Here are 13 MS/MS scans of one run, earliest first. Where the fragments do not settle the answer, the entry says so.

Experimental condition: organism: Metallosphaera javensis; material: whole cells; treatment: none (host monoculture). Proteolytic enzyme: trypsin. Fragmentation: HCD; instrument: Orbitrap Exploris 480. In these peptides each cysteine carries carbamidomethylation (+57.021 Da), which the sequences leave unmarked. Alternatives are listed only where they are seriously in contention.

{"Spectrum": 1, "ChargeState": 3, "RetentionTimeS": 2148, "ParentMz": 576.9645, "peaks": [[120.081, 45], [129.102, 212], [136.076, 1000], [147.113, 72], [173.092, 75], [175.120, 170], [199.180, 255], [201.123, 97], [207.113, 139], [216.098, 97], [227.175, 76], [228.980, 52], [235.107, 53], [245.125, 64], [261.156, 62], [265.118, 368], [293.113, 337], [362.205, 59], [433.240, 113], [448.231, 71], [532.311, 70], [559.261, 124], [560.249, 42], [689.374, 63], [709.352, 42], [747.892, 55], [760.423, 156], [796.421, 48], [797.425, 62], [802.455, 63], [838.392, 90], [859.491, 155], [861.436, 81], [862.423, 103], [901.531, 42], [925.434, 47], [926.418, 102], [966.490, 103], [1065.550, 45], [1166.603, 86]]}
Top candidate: unassigned

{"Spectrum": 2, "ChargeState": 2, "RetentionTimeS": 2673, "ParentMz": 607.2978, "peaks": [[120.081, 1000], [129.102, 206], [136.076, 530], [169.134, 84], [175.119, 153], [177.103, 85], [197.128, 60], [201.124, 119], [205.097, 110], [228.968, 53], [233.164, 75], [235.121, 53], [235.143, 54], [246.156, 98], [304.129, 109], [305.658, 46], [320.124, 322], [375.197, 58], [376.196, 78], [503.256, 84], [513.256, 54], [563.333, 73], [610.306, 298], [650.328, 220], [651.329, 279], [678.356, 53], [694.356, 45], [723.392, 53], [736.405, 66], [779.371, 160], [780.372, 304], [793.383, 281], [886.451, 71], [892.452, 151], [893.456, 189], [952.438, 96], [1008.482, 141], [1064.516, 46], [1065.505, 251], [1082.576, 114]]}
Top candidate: IFEELNYER with an M+1 precursor [low]
Peaks accounted for:
175.119,y1
694.356,y5
952.438,y7
233.164,a2
120.081,imm(F)
136.076,imm(Y)

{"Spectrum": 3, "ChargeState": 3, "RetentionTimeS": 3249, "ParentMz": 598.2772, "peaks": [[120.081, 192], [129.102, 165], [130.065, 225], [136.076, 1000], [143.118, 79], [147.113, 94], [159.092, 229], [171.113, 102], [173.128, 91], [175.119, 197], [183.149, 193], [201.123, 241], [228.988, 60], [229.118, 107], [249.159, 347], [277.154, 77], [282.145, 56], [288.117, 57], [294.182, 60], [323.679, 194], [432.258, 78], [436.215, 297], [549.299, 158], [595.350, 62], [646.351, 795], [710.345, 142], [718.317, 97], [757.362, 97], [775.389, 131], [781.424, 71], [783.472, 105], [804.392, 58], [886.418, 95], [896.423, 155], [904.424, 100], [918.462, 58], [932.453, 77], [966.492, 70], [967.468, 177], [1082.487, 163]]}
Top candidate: YLADTFN(deam)AWYDKER [very high]
Peaks accounted for:
175.119,y1
432.258,y3
710.345,y5
896.423,y6
967.468,y7
1082.487,y8
277.154,b2
249.159,a2
288.117,internal-ADT
120.081,imm(F)
136.076,imm(Y)
159.092,imm(W)

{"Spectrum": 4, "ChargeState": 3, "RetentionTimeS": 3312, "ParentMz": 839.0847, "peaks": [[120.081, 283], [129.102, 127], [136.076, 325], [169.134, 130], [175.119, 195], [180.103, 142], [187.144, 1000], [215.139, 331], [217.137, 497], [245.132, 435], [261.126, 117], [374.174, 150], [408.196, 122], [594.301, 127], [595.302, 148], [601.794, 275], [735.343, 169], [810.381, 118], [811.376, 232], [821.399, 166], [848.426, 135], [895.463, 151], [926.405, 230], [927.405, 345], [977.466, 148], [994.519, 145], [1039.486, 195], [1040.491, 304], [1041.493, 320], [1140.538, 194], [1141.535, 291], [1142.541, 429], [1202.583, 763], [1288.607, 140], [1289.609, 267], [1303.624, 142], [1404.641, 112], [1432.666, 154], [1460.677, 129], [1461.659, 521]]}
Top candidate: LMYVIPTAQNPAGTTM(ox)YLDDRK with an M+1 precursor [very low] / LMYVIPTAQNP(ox)AGTTMYLDDRK with an M+1 precursor [very low]
Peaks accounted for (best match):
245.132,b2
408.196,b3
129.102,y1-H2O
1039.486,y8-H2O
1040.491,y8-NH3
1140.538,y9-H2O
1141.535,y9-NH3
217.137,a2
136.076,imm(Y)
1041.493,y8-NH3 isotope
1142.541,y9-NH3 isotope

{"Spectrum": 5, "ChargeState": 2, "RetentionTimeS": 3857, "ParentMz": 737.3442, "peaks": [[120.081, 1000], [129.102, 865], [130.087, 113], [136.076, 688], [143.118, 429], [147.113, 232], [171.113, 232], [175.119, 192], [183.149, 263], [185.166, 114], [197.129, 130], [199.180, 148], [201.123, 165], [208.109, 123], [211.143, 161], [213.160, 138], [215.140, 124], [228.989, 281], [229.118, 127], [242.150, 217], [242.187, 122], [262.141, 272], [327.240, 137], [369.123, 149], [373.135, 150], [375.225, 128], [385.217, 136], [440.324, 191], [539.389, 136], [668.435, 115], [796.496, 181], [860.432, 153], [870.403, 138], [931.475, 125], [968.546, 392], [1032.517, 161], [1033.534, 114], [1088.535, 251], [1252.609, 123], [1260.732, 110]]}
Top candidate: QPCPTYNDIHTK [moderate]
Peaks accounted for:
147.113,y1
385.217,y3
1088.535,y9
129.102,y1-H2O
130.087,y1-NH3
208.109,b2-H2O
369.123,b3-NH3
136.076,imm(Y)

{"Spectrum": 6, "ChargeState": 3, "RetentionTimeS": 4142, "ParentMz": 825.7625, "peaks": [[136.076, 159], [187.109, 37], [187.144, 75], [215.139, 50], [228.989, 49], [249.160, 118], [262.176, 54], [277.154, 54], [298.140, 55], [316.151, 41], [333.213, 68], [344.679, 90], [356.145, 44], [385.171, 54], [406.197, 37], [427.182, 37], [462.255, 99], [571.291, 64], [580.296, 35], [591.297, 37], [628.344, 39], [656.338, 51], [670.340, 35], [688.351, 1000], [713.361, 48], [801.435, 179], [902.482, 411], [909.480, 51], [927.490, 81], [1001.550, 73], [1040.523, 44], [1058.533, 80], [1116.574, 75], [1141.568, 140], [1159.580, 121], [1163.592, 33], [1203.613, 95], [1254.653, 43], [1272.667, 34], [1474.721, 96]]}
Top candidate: unidentified

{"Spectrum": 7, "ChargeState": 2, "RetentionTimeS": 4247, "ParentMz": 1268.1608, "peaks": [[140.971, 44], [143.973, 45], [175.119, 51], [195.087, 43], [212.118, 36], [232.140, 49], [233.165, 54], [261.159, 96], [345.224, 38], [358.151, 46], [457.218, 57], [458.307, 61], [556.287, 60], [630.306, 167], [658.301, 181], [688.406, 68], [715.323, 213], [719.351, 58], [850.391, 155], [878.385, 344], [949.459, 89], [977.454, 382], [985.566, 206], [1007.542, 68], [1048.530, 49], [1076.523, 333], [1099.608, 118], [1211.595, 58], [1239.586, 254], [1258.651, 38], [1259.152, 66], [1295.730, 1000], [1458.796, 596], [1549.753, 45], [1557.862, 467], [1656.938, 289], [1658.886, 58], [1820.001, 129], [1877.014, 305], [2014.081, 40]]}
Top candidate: FLMEHGYVVYPVNPTVTEILGR with an M+1 precursor [very high]
Peaks accounted for:
175.119,y1
232.140,y2
345.224,y3
458.307,y4
985.566,y9
1099.608,y10
1295.730,y12
1458.796,y13
1557.862,y14
1656.938,y15
1820.001,y16
1877.014,y17
2014.081,y18
1007.542,y18(2+)
261.159,b2
658.301,b5
715.323,b6
878.385,b7
977.454,b8
1076.523,b9
1239.586,b10
1549.753,b13
233.165,a2
630.306,a5
850.391,a7
949.459,a8
1048.530,a9
1211.595,a10
1258.651,p-H2O(2+)
1259.152,p-NH3(2+)
195.087,internal-HG
358.151,internal-HGY
457.218,internal-HGYV

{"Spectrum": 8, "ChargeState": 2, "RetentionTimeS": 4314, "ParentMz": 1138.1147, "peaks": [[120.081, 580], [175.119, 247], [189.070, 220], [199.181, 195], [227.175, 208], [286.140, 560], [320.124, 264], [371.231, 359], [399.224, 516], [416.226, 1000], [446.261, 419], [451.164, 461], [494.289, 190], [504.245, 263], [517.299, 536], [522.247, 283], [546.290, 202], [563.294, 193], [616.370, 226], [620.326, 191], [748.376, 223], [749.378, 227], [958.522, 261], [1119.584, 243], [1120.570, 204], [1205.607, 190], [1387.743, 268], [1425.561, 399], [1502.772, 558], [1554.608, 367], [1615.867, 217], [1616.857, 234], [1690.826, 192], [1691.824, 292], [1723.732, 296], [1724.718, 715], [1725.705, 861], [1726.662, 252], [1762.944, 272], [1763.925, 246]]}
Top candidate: GIDLIFLN(deam)GTTGLGPALSKEEK with an M+1 precursor [moderate]
Peaks accounted for:
620.326,y5
958.522,y9
1387.743,y14
1502.772,y15
1615.867,y16
286.140,b3
399.224,b4
371.231,a4
120.081,imm(F)
1616.857,y16 isotope

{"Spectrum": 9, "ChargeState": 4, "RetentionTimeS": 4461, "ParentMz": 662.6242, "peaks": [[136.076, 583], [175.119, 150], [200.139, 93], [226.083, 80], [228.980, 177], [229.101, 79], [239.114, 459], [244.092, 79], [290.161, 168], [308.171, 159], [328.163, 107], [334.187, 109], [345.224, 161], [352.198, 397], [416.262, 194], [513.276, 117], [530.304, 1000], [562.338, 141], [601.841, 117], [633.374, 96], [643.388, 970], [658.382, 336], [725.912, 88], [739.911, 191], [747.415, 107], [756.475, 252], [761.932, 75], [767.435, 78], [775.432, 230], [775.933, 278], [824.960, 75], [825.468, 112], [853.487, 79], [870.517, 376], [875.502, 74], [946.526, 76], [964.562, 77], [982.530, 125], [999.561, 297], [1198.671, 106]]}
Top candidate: no peptide assigned

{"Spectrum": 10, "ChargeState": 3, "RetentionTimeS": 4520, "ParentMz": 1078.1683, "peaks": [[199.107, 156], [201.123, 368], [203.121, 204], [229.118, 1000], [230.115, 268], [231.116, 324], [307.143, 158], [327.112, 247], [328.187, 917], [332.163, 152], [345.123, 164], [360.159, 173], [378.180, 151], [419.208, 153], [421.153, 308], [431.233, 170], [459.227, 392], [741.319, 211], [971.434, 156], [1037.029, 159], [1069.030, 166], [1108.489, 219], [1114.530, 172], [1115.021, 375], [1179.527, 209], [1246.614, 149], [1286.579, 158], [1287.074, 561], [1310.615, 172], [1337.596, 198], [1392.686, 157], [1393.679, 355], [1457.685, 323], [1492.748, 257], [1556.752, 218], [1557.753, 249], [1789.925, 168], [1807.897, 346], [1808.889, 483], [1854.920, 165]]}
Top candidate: VEVMVTPSCPYCPYAALLAHMVAYEACK with an M+2 precursor [high]
Peaks accounted for:
307.143,y2
378.180,y3
741.319,y6
971.434,y8
1108.489,y9
1179.527,y10
1807.897,y16
1114.530,y19(2+)
1286.579,y22(2+)
229.118,b2
328.187,b3
459.227,b4
201.123,a2
431.233,a4
199.107,internal-TP
203.121,internal-VM-CO
231.116,internal-VM
327.112,internal-PSC-H2O
332.163,internal-MVT
345.123,internal-PSC
360.159,internal-EVM
421.153,internal-CPY
1287.074,y22(2+) isotope
1808.889,y16 isotope

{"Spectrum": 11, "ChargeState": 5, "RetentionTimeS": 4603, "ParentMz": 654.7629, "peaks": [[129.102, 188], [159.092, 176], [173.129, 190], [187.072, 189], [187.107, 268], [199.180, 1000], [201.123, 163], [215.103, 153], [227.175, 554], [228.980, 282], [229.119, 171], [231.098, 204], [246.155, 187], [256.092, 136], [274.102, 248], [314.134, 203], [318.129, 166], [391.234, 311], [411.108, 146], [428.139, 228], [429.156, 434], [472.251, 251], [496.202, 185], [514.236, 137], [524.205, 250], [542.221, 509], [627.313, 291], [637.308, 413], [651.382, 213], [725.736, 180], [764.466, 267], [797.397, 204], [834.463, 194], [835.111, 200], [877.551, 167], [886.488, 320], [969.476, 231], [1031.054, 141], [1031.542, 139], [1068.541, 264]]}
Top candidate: unidentified

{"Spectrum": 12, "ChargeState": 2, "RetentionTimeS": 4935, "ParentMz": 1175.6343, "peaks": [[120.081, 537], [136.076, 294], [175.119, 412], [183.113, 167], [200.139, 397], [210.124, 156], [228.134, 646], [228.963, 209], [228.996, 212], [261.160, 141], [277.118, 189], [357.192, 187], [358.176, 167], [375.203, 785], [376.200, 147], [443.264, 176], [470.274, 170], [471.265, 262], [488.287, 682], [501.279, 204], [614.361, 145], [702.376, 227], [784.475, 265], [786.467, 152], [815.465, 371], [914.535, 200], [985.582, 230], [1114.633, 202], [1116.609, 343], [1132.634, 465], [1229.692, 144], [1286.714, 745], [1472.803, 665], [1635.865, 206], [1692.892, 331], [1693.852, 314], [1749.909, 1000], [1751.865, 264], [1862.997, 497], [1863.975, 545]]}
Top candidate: unknown

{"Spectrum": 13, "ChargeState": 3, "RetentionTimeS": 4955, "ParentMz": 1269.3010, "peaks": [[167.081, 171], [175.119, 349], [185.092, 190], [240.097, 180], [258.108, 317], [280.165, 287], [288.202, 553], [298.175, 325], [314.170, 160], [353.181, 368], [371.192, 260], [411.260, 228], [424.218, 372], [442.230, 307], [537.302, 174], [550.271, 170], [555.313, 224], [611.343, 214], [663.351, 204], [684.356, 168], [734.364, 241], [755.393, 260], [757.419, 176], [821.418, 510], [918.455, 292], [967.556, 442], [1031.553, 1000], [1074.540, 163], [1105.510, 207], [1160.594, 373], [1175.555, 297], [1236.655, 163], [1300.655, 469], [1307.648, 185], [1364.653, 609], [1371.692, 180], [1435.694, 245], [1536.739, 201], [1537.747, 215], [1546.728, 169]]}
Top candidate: EQLAIEAYADALEEIPSILAETAGMEPISTLMDLR with an M+2 precursor [high]
Peaks accounted for:
175.119,y1
288.202,y2
258.108,b2
371.192,b3
442.230,b4
555.313,b5
684.356,b6
755.393,b7
918.455,b8
1175.555,b11
1546.728,b14
240.097,b2-H2O
353.181,b3-H2O
424.218,b4-H2O
537.302,b5-H2O
280.165,internal-IPS-H2O
298.175,internal-IPS
314.170,internal-AIE
411.260,internal-IPSI
611.343,internal-PSILAE